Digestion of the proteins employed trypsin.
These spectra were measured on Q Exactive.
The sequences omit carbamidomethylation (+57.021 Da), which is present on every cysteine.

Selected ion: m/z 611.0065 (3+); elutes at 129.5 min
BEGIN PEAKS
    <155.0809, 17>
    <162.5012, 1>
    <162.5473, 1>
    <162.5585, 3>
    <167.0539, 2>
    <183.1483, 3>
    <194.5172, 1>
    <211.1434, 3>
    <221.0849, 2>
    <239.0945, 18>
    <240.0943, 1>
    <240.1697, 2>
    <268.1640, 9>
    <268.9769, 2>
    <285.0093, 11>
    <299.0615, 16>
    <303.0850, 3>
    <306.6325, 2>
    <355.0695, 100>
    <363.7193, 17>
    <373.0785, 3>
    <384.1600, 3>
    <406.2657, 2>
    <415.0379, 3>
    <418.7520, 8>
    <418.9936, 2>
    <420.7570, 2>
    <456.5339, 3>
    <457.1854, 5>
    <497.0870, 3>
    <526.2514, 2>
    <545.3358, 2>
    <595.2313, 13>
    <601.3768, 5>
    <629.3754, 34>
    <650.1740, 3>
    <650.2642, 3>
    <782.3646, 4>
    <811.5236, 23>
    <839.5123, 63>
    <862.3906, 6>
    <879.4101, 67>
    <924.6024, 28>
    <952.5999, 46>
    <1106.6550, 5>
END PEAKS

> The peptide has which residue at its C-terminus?
H (histidine).

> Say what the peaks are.
384.1600 (y3 +NNH), 306.6325 (y5++ +PM), 782.3646 (y7 +GL), 879.4101 (y8 +P), 629.3754 (b5), 363.7193 (b6++ +P), 839.5123 (b7 +I), 952.5999 (b8 +L), 1106.6550 (b10 +PG), 595.2313 (y5-NH3), 862.3906 (y8-NH3), 545.3358 (b10-NH3++), 601.3768 (b11-H2O++), 924.6024 (a8), 155.0809 (int(PG)), 183.1483 (int(IP-CO)), 211.1434 (int(IP)), 268.1640 (int(LPG)), 457.1854 (int(PMNN))

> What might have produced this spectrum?
  YRIPVPILPGLPMNNH (confident, 99%)

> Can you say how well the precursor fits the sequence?
The deviation from the calculated m/z of 611.0064 is +0.1 ppm.